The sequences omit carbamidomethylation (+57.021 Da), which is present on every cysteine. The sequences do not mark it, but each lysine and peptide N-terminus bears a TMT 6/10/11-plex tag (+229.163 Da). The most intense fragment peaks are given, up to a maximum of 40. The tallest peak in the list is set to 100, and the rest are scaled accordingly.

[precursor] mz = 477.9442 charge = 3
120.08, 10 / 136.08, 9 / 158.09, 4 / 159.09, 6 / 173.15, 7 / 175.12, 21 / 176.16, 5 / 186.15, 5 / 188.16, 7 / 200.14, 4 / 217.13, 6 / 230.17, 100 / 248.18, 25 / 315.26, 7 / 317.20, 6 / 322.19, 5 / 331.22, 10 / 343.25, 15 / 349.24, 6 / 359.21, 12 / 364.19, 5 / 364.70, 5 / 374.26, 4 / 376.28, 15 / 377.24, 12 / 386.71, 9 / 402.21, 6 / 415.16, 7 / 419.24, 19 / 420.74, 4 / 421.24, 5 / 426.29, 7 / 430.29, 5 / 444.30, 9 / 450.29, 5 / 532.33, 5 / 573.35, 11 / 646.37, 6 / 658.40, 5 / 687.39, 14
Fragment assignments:
- y1 +R, 175.12
- y2 +F, 322.19
- y3 +P, 419.24
- y4 +L, 532.33
- y5 +N, 646.37
- b1 +I, 343.25
- b2 +T, 444.30
- b3 +E, 573.35
- b4 +N, 687.39
- y1-NH3, 158.09
- y3-NH3, 402.21
- b2-H2O, 426.29
- a1, 315.26
- F immonium, 120.08
- cleaved tag, 230.17
Candidate: ITENVNLPFR [near certain]
Mods: only the fixed ones
Precursor error: +1.6 ppm
Bonds covered: 9 of 9
Protein: Adaptor protein complex 2 subunit mu (AP2M, A0A0M4IR32)
Precursor neutral mass: 1430.811 Da

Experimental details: The sample was prepared from Emiliania huxleyi. Digestion was done with trypsin. Which instrument and fragmentation? Q Exactive HF and HCD.